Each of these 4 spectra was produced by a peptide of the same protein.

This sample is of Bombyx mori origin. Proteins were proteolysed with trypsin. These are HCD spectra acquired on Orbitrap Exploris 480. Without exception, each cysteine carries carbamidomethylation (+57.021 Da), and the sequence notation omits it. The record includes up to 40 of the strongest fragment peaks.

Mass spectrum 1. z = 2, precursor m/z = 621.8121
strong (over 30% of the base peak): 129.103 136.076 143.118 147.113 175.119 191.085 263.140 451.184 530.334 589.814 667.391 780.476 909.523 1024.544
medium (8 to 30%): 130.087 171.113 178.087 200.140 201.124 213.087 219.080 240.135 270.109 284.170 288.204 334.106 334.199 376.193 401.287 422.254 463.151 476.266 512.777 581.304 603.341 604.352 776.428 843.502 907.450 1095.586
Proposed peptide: M[Oxidation]ADEIHEIIR (very strong)
What each peak is:
y1: 175.119
a2: 191.085
b2: 219.080
b3-CH4SO: 270.109
y2: 288.204
b3: 334.106
y5++: 334.199
y3: 401.287
b4: 463.151
y8++: 512.777
y4: 530.334
parent-CH4SO++: 589.814
y5: 667.391
y6: 780.476
y7: 909.523
y8: 1024.544
y9: 1095.586

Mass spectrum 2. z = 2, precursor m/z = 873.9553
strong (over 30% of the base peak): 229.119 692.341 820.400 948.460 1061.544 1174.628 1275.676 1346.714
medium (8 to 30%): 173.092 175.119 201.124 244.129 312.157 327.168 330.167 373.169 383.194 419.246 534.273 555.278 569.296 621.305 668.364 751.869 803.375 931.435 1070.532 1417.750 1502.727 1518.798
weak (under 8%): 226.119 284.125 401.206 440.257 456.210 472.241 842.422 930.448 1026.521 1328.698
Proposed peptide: VETAATLLQQASDMLR (very strong)
What each peak is:
int. TA: 173.092
y1: 175.119
a2: 201.124
int. TAA-H2O: 226.119
b2: 229.119
int. TAA: 244.129
b3-H2O: 312.157
b3: 330.167
b4-H2O: 383.194
b4: 401.206
y3: 419.246
b5: 472.241
y4: 534.273
b6-H2O: 555.278
y5: 621.305
b7-H2O: 668.364
y6: 692.341
y7-NH3: 803.375
y7: 820.400
y8-H2O: 930.448
y8-NH3: 931.435
y8: 948.460
y9: 1061.544
y10: 1174.628
y11: 1275.676
y12-H2O: 1328.698
y12: 1346.714
y13: 1417.750
y14: 1518.798

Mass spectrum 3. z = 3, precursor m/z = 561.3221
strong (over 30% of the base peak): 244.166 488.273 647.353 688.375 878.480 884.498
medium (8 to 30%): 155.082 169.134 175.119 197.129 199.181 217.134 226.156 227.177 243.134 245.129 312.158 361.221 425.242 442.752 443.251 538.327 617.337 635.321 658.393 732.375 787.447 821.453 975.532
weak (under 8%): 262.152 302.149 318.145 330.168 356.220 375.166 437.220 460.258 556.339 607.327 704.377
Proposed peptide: IIESILEPVAQQVSR (very strong)
What each peak is:
y1: 175.119
a2: 199.181
b2: 227.177
y2-NH3: 245.129
y2: 262.152
int. IES-H2O: 312.158
int. IES: 330.168
b3: 356.220
y3: 361.221
b4-H2O: 425.242
y8++: 442.752
b4: 443.251
b5-H2O: 538.327
b5: 556.339
y5: 617.337
y6: 688.375
y7: 787.447
y8: 884.498
Another precursor seems to contribute: FPGYGLPFPK/2 at m/z 561.80, with y2 244.166, b3 302.149, b6 635.321, y6 658.393, b7 732.375, y7 821.453, y8 878.480, y9 975.532

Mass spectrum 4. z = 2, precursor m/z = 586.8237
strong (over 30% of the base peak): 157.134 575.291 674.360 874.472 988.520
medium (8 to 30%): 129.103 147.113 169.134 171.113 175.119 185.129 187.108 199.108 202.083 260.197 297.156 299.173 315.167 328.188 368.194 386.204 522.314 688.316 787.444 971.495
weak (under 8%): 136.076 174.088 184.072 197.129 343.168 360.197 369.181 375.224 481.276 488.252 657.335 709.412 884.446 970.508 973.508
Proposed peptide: AINSIVSQGQR (very strong)
What each peak is:
a2: 157.134
int. NS-CO: 174.088
y1: 175.119
int. NS-H2O: 184.072
b2: 185.129
int. VS: 187.108
int. NS: 202.083
int. INS-H2O: 297.156
b3: 299.173
int. INS: 315.167
y3: 360.197
b4-H2O: 368.194
b4-NH3: 369.181
b4: 386.204
b5-H2O: 481.276
y5: 575.291
y6-NH3: 657.335
y6: 674.360
y7: 787.444
y8: 874.472
y9-H2O: 970.508
y9-NH3: 971.495
y9: 988.520

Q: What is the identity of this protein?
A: Vinculin (A0A8R2M8N6).

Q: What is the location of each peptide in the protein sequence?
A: IIESILEPVAQQVSR (8-22), VETAATLLQQASDMLR (80-95), MADEIHEIIR (236-245), AINSIVSQGQR (408-418).

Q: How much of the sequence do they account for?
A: Out of 965 residues, 52; that is 5%.